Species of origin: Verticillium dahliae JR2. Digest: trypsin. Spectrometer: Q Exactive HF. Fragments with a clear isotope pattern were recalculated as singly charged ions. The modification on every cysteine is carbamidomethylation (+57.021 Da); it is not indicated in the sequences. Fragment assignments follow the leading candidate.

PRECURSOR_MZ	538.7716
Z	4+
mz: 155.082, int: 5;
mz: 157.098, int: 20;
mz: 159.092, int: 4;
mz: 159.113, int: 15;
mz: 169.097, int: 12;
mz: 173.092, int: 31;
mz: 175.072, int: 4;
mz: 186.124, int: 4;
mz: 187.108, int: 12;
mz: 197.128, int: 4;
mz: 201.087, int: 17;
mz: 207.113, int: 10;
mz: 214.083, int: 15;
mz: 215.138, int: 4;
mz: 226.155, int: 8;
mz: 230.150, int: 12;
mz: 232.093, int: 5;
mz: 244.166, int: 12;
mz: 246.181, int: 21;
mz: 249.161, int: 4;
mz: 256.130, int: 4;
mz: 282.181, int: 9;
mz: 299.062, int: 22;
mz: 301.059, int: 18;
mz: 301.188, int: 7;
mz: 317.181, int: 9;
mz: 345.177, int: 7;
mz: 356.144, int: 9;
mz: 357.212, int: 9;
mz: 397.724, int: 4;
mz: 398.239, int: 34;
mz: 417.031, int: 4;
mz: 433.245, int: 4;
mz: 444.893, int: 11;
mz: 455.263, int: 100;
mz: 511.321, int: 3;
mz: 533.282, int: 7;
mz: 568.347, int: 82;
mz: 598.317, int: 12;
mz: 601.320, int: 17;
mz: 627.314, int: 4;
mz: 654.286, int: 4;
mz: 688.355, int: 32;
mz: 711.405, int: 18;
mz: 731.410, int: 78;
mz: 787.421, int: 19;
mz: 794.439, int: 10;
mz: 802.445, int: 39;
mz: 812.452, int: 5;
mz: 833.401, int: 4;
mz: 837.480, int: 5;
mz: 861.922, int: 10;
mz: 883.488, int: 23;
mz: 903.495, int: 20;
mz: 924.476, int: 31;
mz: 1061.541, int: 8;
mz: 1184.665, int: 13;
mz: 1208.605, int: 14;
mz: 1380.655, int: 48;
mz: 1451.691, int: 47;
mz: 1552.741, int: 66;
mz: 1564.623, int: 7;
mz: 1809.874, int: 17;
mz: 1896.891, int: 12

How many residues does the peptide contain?
It has 21 residues.

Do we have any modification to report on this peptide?
Modifications to report: none.

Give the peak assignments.
246.18	y(2) +VK
601.32	y(5) +PEE
688.36	y(6) +S
787.42	y(7) +V
924.48	y(8) +H
1061.54	y(9) +H
1208.61	y(10) +F
1380.66	y(12) +GD
1451.69	y(13) +A
1552.74	y(14) +T
861.92	y(16)++ +GL
1809.87	y(17) +S
1896.89	y(18) +S
157.10	b(2) +GV
357.21	y(3)-H2O
214.08	internal SSG-H2O
232.09	internal SSG
345.18	internal SSGL
356.14	internal PEE

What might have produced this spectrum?
GVVSSGLTAGDFHHVSPEEVK
Conf.: 0.99

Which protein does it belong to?
Hydantoin racemase (VDGE_02599, A0A444RSU2), residues 174 to 194; it is shared, with other genes numbering 1.

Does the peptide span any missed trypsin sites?
It has none.

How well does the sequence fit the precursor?
Computed m/z 538.7722, giving -1.1 ppm error.